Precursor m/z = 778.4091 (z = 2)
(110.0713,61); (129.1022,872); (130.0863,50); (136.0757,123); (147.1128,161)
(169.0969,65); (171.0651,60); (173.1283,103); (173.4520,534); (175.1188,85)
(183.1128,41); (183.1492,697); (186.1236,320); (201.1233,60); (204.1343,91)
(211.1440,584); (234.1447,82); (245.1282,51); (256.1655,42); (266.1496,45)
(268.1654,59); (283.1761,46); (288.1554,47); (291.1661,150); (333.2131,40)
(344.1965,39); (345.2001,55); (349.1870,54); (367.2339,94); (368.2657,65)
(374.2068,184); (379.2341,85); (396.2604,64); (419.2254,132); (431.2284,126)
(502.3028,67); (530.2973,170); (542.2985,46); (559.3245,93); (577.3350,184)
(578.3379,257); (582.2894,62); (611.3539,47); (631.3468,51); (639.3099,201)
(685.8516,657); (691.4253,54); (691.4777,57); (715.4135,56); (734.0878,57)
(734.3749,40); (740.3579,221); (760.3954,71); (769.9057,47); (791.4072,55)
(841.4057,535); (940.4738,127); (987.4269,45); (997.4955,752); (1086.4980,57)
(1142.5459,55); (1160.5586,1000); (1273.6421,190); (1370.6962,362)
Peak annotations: 147.1128 y1; 204.1343 y2; 291.1661 y3; 419.2254 y5; 582.2894 y6; 639.3099 y7; 740.3579 y8; 841.4057 y9; 940.4738 y10; 997.4955 y11; 1160.5586 y12; 1273.6421 y13; 1370.6962 y14; 685.8516 y14++; 186.1236 b2; 283.1761 b3; 396.2604 b4; 559.3245 b5; 715.4135 b7; 129.1022 y1-H2O; 130.0863 y1-NH3; 344.1965 y4-H2O; 1142.5459 y12-H2O; 169.0969 b2-NH3; 266.1496 b3-NH3; 379.2341 b4-NH3; 542.2985 b5-NH3; 368.2657 a4; 173.1283 internal VT-CO; 183.1128 internal VT-H2O; 183.1492 internal PI-CO; 201.1233 internal VT; 211.1440 internal PI; 374.2068 internal PIY; 431.2284 internal PIYG; 502.3028 internal KPIY; 530.2973 internal PIYGV; 631.3468 internal PIYGVT; 136.0757 imm Y
Shortlist:
  GKPIYGVTTGYGASGK, 99%
Formula: C70H110N18O22; Mass error: -0.4 ppm; Intensity explained: 80%; Cleavages seen: 13 of 15; Residues whose order the peaks leave open: G1-K2, G12-A13

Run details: Organisms in this study: Sulfurospirillum multivorans and Sulfurospirillum cavolei NBRC 109482. Conditions of this sample: material: cells; extract: crude extract, short SDS gel cleanup. Peptides were produced with trypsin as the protease. Fragment spectra were generated by HCD and measured on Orbitrap Fusion.